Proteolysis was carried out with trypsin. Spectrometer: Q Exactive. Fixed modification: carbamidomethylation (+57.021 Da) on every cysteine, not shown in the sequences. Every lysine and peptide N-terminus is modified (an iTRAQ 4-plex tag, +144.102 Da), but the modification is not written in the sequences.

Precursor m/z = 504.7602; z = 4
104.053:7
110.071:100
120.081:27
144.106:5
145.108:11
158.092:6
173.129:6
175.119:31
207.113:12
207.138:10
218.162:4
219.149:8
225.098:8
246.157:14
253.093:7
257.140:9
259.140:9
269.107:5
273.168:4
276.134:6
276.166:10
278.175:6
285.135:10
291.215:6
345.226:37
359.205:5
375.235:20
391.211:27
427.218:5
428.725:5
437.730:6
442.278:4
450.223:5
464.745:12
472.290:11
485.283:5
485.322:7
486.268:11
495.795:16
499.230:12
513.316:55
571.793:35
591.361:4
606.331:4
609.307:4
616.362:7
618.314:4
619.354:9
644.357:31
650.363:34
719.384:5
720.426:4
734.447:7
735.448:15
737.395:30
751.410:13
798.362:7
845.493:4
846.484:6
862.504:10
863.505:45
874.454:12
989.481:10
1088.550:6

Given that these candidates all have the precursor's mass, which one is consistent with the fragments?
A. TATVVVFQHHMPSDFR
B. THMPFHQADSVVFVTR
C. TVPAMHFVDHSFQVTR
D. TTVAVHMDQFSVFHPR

C - TVPAMHFVDHSFQVTR.

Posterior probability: 99%
Peak identities: {"175.119": "y1", "276.166": "y2", "375.235": "y3", "650.363": "y5", "737.395": "y6", "874.454": "y7", "437.730": "y7²⁺", "989.481": "y8", "1088.550": "y9", "618.314": "y10²⁺", "246.157": "b1", "345.226": "b2", "442.278": "b3", "513.316": "b4", "644.357": "b5", "391.211": "b6²⁺", "464.745": "b7²⁺", "571.793": "b9²⁺", "427.218": "b10³⁺", "158.092": "y1-NH3", "259.140": "y2-NH3", "485.283": "y4-H2O", "486.268": "y4-NH3", "719.384": "y6-H2O", "428.725": "y7-H2O²⁺", "609.307": "y10-H2O²⁺", "218.162": "a1", "485.322": "a4", "616.362": "a5", "225.098": "internal-HS", "253.093": "internal-DH", "257.140": "internal-HF-CO", "269.107": "internal-MH", "276.134": "internal-FQ", "285.135": "internal-HF", "499.230": "internal-HFVD", "104.053": "imm M", "110.071": "imm H", "120.081": "imm F", "145.108": "tag ion"}